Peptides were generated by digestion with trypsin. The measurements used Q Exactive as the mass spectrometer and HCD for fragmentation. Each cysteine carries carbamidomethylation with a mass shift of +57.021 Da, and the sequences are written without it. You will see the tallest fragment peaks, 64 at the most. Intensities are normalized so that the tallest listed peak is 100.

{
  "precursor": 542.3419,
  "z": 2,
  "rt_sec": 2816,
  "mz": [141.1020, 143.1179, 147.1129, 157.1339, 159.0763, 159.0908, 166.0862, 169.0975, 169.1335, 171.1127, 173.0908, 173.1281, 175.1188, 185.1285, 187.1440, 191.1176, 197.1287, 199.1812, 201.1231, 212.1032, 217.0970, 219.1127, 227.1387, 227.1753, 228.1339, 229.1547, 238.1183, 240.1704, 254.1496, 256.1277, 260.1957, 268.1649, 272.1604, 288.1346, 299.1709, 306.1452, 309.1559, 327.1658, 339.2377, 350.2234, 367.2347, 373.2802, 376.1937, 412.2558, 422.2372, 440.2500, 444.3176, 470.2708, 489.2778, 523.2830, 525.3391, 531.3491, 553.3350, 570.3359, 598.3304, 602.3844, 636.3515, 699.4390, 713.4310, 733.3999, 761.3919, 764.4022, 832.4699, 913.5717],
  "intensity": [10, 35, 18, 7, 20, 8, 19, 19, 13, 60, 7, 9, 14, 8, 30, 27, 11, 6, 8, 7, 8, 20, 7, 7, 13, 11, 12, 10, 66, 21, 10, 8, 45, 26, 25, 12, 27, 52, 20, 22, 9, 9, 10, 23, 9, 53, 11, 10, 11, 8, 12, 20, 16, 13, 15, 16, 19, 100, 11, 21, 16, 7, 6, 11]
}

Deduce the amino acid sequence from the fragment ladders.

The precursor appears at m/z 542.3419 with charge 2+; its neutral mass is 1082.669 Da.

From the C-terminus, the y series, with water plus one proton (19.018) as its origin:
y1 147.1129: +128.0951 = K
y2 260.1957: +113.0828 = L/I
y3 373.2802: +113.0845 = L/I
y4 444.3176: +71.0374 = A
y5 531.3491: +87.0315 = S
y6 602.3844: +71.0353 = A
y7 699.4390: +97.0546 = P
y9 913.5717: +214.1327 = a gap that could be L/I + T
Final y -> MH+: 170.10 = a gap that could be A + V, or G + L/I

b series, reading in from the N-terminus, initial value a proton (1.007):
b2 171.1127: +170.1054 = a gap that could be A + V, or G + L/I
b3 272.1604: +101.0477 = T
b? 553.3350: +281.1746 = a gap, not read here

Across the two ladders, b 272.1604 to the complement of y 699.4390: 113.08 = L/I

Sequence with mass gaps: (170.1054 Da)TLPASALLK. Any L could be I.

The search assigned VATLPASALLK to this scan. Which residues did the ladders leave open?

VA weighs 170.106, for the gap of 170.1054.
Peptide mass: 1082.670 Da (calculated).

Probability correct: 0.99
Ion assignments:
ion	m/z
y1	147.1129
y2	260.1957
y3	373.2802
y4	444.3176
y5	531.3491
y6	602.3844
y7	699.4390
y7(2+)	350.2234
y9	913.5717
b2	171.1127
b3	272.1604
b6	553.3350
b3-18	254.1496
b4-18	367.2347
a2	143.1179
a6	525.3391
PAS-18 internal	238.1183
PAS internal	256.1277
PASA internal	327.1658
PASAL internal	440.2500